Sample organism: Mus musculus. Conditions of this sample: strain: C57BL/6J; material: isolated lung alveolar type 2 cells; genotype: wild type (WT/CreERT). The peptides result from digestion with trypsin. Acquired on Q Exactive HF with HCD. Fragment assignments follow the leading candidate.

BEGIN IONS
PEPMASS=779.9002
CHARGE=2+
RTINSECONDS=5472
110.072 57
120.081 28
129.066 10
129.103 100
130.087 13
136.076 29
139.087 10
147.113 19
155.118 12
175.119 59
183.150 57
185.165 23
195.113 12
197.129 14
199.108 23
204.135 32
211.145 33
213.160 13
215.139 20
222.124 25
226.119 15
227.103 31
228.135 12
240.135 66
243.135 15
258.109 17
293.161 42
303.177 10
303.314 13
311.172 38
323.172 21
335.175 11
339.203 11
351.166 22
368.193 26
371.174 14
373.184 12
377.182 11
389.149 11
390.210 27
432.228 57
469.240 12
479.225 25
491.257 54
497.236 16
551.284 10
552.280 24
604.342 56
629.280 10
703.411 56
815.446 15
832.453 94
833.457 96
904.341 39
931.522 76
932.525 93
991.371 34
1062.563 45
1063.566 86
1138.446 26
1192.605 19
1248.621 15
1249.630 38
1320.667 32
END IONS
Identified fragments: 175.119 [y1 +R], 303.177 [y2 +Q], 390.210 [y3 +S], 491.257 [y4 +T], 604.342 [y5 +L], 703.411 [y6 +V], 832.453 [y7 +E], 931.522 [y8 +V], 1062.563 [y9 +M], 1248.621 [y11 +GE], 240.135 [b2 +(-17.03)-QK], 311.172 [b3 +A], 368.193 [b4 +G], 497.236 [b5 +E], 373.184 [y3-NH3], 222.124 [b2-H2O], 293.161 [b3-H2O], 351.166 [b4-NH3], 479.225 [b5-H2O], 469.240 [a5], 258.109 [int(AGE)], 389.149 [int(AGEM)], 833.457 [y7 iso1]
Peptide call: (-17.03)-QKAGEMVEVLTSQR
Conf.: 99%
Could also be: none
Calculated mass: 1557.7821 Da
Share of listed intensity explained: 44%
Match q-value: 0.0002
Species: Mus musculus
Order not fixed by the main ion series: Q1-K2